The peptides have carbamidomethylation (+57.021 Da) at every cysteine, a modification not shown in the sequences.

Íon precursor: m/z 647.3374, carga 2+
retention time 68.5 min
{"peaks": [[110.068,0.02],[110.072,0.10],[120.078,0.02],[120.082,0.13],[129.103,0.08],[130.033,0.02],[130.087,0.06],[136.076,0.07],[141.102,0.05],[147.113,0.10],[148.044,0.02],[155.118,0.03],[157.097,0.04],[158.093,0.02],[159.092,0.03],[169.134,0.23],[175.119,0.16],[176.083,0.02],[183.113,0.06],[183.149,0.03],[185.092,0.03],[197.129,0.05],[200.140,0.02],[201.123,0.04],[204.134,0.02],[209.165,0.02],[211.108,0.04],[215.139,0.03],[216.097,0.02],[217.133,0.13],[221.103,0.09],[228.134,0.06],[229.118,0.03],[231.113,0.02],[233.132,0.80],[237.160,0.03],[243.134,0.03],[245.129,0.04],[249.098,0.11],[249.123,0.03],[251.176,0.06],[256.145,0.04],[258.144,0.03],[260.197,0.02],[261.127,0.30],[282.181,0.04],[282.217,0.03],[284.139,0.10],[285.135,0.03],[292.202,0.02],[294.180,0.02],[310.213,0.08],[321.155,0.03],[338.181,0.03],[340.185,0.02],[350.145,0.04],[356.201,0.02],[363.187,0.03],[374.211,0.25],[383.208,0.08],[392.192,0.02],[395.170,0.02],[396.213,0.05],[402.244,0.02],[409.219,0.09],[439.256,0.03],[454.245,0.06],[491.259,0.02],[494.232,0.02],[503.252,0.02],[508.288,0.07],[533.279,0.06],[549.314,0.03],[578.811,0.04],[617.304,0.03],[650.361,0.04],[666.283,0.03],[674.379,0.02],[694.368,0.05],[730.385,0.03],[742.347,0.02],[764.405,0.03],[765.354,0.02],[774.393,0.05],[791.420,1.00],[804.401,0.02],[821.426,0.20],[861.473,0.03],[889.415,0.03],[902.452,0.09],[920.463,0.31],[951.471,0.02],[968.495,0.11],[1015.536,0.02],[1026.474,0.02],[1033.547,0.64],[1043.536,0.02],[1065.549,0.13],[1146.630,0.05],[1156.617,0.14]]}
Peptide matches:
1. M[Oxidation]ILEPWVAYR - 0.99
Matched intensity: 60% | Bond coverage: 9 of 9 | Protein: Cytochrome P450 11B2, mitochondrial (CYP11B2, P19099) | Measured neutral mass: 1292.660 Da | Stretches of unproven order: none
Peak annotations: 136.076 -> immonium Y | 158.093 -> y1-NH3 | 159.092 -> immonium W | 175.119 -> y1 | 197.129 -> b2-CH4SO | 215.139 -> int LE-CO | 233.132 -> a2 | 243.134 -> int LE | 256.145 -> int PW-CO | 261.127 -> b2 | 284.139 -> int PW | 310.213 -> b3-CH4SO | 321.155 -> y2-NH3 | 338.181 -> y2 | 340.185 -> int LEP | 356.201 -> b3-H2O | 374.211 -> b3 | 383.208 -> int PWV | 392.192 -> y3-NH3 | 396.213 -> y6²⁺ | 409.219 -> y3 | 439.256 -> b4-CH4SO | 454.245 -> int PWVA | 491.259 -> y4-NH3 | 503.252 -> b4 | 508.288 -> y4 | 617.304 -> int PWVAY | 694.368 -> y5 | 774.393 -> y6-NH3 | 791.420 -> y6 | 902.452 -> y7-H2O | 920.463 -> y7 | 1015.536 -> y8-H2O | 1033.547 -> y8 | 1146.630 -> y9

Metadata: The sample derives from Homo sapiens. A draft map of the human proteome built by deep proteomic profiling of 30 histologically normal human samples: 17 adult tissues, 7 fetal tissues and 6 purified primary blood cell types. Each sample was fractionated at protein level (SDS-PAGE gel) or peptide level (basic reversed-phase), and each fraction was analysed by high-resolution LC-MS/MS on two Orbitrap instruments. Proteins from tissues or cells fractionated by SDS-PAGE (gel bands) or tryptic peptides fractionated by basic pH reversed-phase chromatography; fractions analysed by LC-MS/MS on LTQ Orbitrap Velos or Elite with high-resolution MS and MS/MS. The sample: clinical group: histologically normal; time: adult; material: adrenal gland; extract: SDS-PAGE gel protein fractionation; method: gel fractionation, LTQ Orbitrap Elite; fraction: 14. The protease here was trypsin. The spectra were recorded with HCD fragmentation.